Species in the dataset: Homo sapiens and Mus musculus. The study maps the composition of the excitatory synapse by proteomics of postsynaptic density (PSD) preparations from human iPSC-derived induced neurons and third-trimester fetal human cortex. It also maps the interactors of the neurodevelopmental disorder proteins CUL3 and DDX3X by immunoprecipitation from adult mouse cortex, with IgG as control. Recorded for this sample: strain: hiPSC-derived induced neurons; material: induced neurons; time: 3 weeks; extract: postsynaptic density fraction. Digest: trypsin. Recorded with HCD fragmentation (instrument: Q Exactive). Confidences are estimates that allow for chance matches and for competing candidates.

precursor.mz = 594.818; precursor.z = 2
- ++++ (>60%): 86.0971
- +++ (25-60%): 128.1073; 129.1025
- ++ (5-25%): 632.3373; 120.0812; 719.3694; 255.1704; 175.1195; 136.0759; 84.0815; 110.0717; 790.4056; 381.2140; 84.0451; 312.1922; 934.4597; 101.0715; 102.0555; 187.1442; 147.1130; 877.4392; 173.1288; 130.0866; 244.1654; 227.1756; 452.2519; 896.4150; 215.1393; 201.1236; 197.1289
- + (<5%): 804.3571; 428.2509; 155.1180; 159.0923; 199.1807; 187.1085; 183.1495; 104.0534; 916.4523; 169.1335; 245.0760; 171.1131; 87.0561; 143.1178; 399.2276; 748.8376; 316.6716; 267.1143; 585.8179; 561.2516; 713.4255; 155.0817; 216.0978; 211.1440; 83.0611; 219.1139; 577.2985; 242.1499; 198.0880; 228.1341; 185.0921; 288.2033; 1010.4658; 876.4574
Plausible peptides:
  [Formyl]-LLGSASPSSSVR: 85%
Bonds covered: 6 of 11
Taxon: Homo sapiens
Neutral mass: 1187.621 Da
Order not fixed by the main ion series: L1-L2, P7-V11
Peak annotations:
y1: 175.1195
y6: 632.3373
y6^2: 316.6716
y7: 719.3694
y8: 790.4056
y9: 877.4392
y10: 934.4597
b2: 255.1704
b3: 312.1922
b4: 399.2276
y10-18: 916.4523
b4-18: 381.2140
b5-18: 452.2519
a2: 227.1756
int(LG-28): 143.1178
int(LG): 171.1131
int(SP): 185.0921
int(SV): 187.1085
int(GSA-18): 198.0880
int(GSA): 216.0978
imm L/I: 86.0971